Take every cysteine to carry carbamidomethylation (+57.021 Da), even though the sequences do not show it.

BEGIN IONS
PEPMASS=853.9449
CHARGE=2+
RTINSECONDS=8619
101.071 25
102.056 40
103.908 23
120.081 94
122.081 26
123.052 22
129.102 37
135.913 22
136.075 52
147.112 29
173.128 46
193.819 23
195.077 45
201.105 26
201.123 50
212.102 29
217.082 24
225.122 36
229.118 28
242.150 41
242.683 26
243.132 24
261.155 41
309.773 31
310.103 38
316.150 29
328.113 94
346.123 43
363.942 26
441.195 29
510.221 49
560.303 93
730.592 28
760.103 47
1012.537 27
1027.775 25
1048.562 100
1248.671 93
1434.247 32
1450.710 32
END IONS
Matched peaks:
mz,ion
102.056,a1
120.081,immonium F
129.102,y1-H2O
147.112,y1
173.128,int. LS-CO
201.123,int. LS
217.082,int. TD
225.122,int. LE-H2O
229.118,int. DL
243.132,int. LE
261.155,y2
316.150,int. DLS
328.113,b3-H2O
346.123,b3
441.195,b4-H2O
560.303,y5
1048.562,y9
1248.671,y11
Potential peptides: {"ETDLSIFDLIGLENK": "fairly confident, 90%"}
Mass error: -1.3 ppm | Matched intensity: 57% | Cleavages seen: 6 of 14 | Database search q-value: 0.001 | Organism: Mus musculus

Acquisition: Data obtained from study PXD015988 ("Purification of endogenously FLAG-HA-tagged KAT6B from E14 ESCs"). Organism: Mus musculus. Sample details: strain: E14 embryonic stem cells; material: nuclear extract; genotype: endogenous N-terminal FLAG-HA-tagged Kat6b; treatment: FLAG affinity purification, bait KAT6B; extract: anti-FLAG pull-down eluate, in-gel trypsin digest. Enzyme: trypsin. Note that the data were acquired on Orbitrap Fusion Lumos with HCD fragmentation.